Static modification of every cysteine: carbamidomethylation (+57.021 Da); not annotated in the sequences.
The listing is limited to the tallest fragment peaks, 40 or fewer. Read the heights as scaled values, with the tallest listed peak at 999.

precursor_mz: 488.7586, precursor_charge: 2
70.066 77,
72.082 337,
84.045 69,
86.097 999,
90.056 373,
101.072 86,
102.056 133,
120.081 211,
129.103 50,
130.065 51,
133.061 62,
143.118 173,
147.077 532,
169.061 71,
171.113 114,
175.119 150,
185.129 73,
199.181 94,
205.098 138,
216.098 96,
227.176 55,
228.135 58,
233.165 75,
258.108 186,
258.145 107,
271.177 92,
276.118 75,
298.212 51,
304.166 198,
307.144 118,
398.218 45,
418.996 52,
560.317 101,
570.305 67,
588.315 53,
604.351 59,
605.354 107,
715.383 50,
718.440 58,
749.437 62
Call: FGVVGAGIEGA, 99%
Formula: C44H69N11O14
Theoretical neutral mass: 975.5025 Da
Error: +0.1 ppm
Neutral mass: 975.503 Da
Order not shown by the fragments: F1-G2, V4-G7
Assignments: [(72.082, "imm. V"), (84.045, "imm. E-H2O"), (86.097, "imm. L/I"), (90.056, "y1"), (102.056, "imm. E"), (120.081, "imm. F"), (143.118, "internal GI-CO"), (147.077, "y2"), (171.113, "internal GI"), (205.098, "b2"), (228.135, "internal VGA"), (258.108, "y3-H2O"), (276.118, "y3"), (304.166, "b3"), (560.317, "a7"), (570.305, "b7-H2O"), (588.315, "b7")]

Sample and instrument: Material from Frankia alni ACN14a was analysed. Cleaved with trypsin. What were the spectra measured on? Q Exactive.